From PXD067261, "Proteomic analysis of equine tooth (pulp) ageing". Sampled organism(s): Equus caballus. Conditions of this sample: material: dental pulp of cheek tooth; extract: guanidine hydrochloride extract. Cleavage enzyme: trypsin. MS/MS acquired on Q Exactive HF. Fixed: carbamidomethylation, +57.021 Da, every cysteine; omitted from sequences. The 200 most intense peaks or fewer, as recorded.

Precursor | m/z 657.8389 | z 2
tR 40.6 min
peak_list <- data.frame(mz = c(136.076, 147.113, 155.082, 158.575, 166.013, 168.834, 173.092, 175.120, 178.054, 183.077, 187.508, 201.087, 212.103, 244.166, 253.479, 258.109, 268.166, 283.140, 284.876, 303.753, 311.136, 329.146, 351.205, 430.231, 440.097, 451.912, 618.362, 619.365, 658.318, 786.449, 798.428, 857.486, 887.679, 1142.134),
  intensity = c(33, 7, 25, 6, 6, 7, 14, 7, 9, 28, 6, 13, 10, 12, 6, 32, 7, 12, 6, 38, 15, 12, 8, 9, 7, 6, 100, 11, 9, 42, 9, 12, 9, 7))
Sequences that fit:
* EAGAEAPAPGIGFK | confident, 99%
Calculated mass: 1313.6616 Da
Error: +1.3 ppm
Explained intensity: 60%
Cleavages seen: 8 of 13
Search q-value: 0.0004
Source protein: Synemin (SYNM, A0A9L0S1K2)
Taxon: Equus caballus
Observed mass: 1313.663 Da
Matched peaks:
147.113	y1
155.082	internal PG
173.092	a2
183.077	b2-H2O
201.087	b2
258.109	b3
268.166	internal PGI
311.136	b4-H2O
329.146	b4
351.205	y3
618.362	y6
619.365	y6 isotope
786.449	y8
857.486	y9